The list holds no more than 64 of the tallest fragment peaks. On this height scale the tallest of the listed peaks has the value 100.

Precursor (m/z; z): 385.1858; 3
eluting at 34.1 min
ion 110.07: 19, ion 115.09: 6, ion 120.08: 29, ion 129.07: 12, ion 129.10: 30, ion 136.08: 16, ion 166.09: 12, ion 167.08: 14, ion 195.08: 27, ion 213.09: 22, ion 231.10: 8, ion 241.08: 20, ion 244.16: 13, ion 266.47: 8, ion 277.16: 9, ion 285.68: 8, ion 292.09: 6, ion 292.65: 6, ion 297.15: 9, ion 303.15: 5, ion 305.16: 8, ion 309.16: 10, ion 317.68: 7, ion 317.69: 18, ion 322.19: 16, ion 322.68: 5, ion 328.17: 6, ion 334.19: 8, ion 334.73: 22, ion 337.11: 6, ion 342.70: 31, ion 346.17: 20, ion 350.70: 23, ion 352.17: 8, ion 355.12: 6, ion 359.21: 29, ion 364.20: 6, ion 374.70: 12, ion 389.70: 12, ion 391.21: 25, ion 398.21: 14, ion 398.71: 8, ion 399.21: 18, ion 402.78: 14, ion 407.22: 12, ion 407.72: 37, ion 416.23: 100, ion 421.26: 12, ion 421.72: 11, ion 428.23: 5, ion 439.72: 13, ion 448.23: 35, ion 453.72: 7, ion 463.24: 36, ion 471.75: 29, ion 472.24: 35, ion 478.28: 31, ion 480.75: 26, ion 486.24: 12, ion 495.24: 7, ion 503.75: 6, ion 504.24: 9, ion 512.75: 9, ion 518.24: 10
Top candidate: EENM[+15.9949]RGVRF (0.99)
PTMs: oxidation on M4
Molecular formula: C47H76N16O16S
Error: +0.8 ppm
Matched intensity: 39%
From protein: Elongation factor 2 (EEF2, P13639)
Location: 694-702
Organism: Homo sapiens
Labelled peaks: 166.09 (y1), 322.19 (y2), 421.26 (y3), 478.28 (y4), 317.69 (y5 2+), 391.21 (y6 2+), 448.23 (y7 2+), 512.75 (y8 2+), 305.16 (y2-NH3), 359.21 (y6-CH4SO 2+), 416.23 (y7-CH4SO 2+), 439.72 (y7-NH3 2+), 480.75 (y8-CH4SO 2+), 503.75 (y8-H2O 2+), 504.24 (y8-NH3 2+), 241.08 (b2-H2O), 355.12 (b3-H2O), 231.10 (a2), 120.08 (Imm-F)

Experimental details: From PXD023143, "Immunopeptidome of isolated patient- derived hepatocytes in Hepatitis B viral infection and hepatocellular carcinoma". The origin of the sample is Homo sapiens. Experimental condition: extract: HLA-I bound peptides (immunoprecipitation). Digestion protocol: none (no protease). Acquired on Orbitrap Fusion Lumos with HCD.